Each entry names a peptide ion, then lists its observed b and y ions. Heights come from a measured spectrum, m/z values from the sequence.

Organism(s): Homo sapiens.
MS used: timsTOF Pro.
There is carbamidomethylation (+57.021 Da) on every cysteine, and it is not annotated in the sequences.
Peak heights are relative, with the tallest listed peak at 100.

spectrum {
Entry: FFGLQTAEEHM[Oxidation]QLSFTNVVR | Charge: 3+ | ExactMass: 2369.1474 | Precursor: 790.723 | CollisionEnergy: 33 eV
m/z|Intensity %|ion
295.144|40|b2
352.166|100|b3
373.256|22|y3
465.250|36|b4
487.299|14|y4
588.346|23|y5
593.308|36|b5
605.816|45|y10^2
654.290|35|b11^2
674.346|32|y11^2
694.356|27|b6
718.319|36|b12^2
735.415|16|y6
738.867|44|y12^2
765.393|20|b7
803.388|48|y13^2
818.377|22|b14^2
822.447|20|y7
838.907|45|y14^2
889.431|41|y15^2
894.436|35|b8
935.531|24|y8
942.435|16|b16^2
953.460|62|y16^2
1010.002|23|y17^2
1038.513|78|y18^2
1063.589|19|y9
1112.047|30|y19^2
1347.684|24|y11
}

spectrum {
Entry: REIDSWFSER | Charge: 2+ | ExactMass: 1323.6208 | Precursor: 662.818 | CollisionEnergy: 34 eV
m/z|Intensity %|ion
304.162|30|y2
399.235|31|b3
514.262|100|b4
538.262|16|y4
601.294|23|b5
724.341|6|y5
787.373|21|b6
811.373|22|y6
926.400|22|y7
934.442|27|b7
1039.484|19|y8
1150.516|12|b9
1168.527|6|y9
}

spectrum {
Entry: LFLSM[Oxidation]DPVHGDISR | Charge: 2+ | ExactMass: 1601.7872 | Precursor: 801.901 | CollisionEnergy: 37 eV
m/z|Intensity %|ion
261.160|74|b2
375.235|100|y3
490.262|77|y4
547.283|77|y5
783.411|95|y7
880.464|17|y8
995.490|52|y9
1056.518|47|b9
1229.558|47|y11
}

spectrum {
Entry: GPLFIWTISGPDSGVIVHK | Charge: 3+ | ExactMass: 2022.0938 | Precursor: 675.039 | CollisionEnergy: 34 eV
m/z|Intensity %|ion
268.166|100|b3
284.172|43|y2
383.240|61|y3
415.234|84|b4
476.267|68|y9^2
496.324|59|y4
528.318|42|b5
548.293|73|y11^2
652.414|41|y6
655.359|62|y13^2
714.397|38|b6
739.446|46|y7
748.399|27|y14^2
815.445|65|b7
951.526|69|y9
1008.547|55|y10
1095.579|21|y11
1208.663|9|y12
}

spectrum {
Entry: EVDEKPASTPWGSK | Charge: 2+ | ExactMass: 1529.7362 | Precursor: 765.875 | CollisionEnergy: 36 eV
m/z|Intensity %|ion
229.118|31|b2
291.166|33|y3
344.145|42|b3
473.188|52|b4
477.246|19|y4
574.298|55|y5
601.283|17|b5
675.346|12|y6
698.336|10|b6
762.378|30|y7
769.373|6|b7
833.415|57|y8
930.468|100|y9
957.452|33|b9
1054.505|14|b10
1058.563|22|y10
1187.605|21|y11
1302.632|12|y12
}

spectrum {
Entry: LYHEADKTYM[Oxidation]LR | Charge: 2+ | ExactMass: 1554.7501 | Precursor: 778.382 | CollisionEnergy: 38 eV
m/z|Intensity %|ion
288.203|33|y2
414.214|46|b3
543.256|100|b4
598.302|20|y4
614.293|53|b5
699.349|44|y5
729.320|60|b6
827.444|35|y6
857.415|28|b7
942.471|12|y7
1013.508|10|y8
1142.551|34|y9
}